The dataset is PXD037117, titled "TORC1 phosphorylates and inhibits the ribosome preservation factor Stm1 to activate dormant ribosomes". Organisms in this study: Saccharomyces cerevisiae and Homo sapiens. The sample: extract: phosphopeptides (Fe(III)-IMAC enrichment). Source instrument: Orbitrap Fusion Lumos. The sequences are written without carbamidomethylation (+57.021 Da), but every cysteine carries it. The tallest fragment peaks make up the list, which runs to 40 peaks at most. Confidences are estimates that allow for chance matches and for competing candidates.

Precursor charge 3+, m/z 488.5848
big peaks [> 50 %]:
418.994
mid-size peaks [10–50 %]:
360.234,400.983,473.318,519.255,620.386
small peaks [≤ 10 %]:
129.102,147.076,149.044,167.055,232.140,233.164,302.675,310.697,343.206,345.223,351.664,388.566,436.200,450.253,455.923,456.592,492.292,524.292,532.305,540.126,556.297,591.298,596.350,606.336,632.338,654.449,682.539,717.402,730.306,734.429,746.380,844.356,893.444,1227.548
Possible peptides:
- SSKS(+79.97)FLNFIGRK	high, 98%
Residues whose order the peaks leave open: S1-L6, G10-K12
Matched peaks: 129.10: y(1)-H2O | 147.08: a(2) | 310.70: y(5)²⁺ | 343.21: y(3)-NH3 | 360.23: y(3) | 455.92: prec-H3PO4³⁺ | 473.32: y(4) | 519.26: b(5)-H3PO4 | 532.31: y(9)-H3PO4²⁺ | 596.35: y(10)-H3PO4²⁺ | 620.39: y(5) | 632.34: b(6)-H3PO4 | 717.40: y(6)-NH3 | 734.43: y(6) | 746.38: b(7)-H3PO4 | 844.36: b(7) | 893.44: b(8)-H3PO4